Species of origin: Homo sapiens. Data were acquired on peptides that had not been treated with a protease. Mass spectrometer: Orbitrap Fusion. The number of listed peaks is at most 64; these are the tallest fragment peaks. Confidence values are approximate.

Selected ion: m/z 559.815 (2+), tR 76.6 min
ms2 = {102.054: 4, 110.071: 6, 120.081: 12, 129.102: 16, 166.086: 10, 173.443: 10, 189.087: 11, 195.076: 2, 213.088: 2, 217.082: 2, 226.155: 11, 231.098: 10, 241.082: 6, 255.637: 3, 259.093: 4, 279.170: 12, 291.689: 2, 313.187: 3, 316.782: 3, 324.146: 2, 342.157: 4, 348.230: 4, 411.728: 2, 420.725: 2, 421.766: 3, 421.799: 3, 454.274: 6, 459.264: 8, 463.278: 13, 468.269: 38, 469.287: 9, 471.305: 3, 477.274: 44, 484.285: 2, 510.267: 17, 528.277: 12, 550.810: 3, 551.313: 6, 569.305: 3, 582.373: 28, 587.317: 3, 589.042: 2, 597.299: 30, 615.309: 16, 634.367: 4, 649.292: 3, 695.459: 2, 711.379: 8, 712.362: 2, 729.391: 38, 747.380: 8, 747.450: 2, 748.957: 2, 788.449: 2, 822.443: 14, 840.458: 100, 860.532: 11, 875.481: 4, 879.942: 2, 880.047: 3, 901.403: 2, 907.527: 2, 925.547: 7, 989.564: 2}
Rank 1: EELRSPKLF 0.99
Modified residues: none; Chemical formula: C51H83N13O15; Theoretical neutral mass: 1117.6132 Da; Backbone bonds with an ion: 7 of 8; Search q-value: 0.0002; Source protein: Serpin H1 (SERPINH1, P50454); Position in protein: 374-382; Taxon: Homo sapiens
Peak annotations:
  840.46 b7
  477.27 b8++
  468.27 b8-H2O++
  597.30 b5-H2O
  510.27 b4-H2O
  615.31 b5
  822.44 b7-H2O
  528.28 b4
  279.17 y2
  120.08 imm(F)
  860.53 y7
  226.16 int PK
  231.10 a2
  166.09 y1
  469.29 int RSPK
  454.27 int LRSP
  241.08 b2-H2O
  102.05 a1
  259.09 b2
  587.32 a5
  255.64 b4-H2O++
  550.81 prec-H2O++
  421.77 y7-H2O++
  313.19 int SPK
  747.45 y6
  411.73 b7-H2O++
  712.36 b6